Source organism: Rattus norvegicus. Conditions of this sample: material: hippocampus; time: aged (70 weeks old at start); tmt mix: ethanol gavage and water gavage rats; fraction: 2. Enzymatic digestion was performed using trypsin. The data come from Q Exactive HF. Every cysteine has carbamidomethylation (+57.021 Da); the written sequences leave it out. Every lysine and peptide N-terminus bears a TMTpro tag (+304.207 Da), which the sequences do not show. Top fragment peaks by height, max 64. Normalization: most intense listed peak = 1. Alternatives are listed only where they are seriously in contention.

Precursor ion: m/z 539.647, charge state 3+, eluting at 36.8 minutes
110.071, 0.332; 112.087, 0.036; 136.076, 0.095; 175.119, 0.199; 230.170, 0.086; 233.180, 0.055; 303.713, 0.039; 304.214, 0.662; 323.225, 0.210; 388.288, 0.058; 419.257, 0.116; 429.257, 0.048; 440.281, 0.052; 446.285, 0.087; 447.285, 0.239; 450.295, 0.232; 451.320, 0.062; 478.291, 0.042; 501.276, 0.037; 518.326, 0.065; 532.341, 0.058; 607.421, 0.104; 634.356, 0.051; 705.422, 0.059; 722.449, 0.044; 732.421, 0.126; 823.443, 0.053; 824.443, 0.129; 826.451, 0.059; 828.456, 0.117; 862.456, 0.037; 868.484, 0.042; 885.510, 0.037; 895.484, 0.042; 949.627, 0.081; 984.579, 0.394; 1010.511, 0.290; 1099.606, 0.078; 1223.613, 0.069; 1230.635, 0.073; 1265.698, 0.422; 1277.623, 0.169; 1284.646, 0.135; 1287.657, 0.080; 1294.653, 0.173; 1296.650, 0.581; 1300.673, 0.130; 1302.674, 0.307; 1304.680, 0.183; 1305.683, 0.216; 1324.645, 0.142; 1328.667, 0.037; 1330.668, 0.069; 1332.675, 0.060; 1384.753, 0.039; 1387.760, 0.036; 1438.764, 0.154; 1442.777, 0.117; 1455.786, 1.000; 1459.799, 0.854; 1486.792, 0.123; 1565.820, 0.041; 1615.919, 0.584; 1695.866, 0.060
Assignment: NVDVYDKR
Assignment confidence: secure, 99%
Formula: C59[13C]14H119N15[15N]4O21; Backbone bonds with an ion: 7 of 7; Neutral mass: 1615.919 Da
Identified fragments: 112.087 (imm R-NH3) | 136.076 (imm Y) | 175.119 (y1) | 304.214 (y2++) | 419.257 (b1) | 518.326 (b2) | 607.421 (y2) | 705.422 (y3-NH3) | 722.449 (y3) | 732.421 (b4) | 868.484 (y4-NH3) | 885.510 (y4) | 895.484 (b5) | 984.579 (y5) | 1010.511 (b6) | 1099.606 (y6)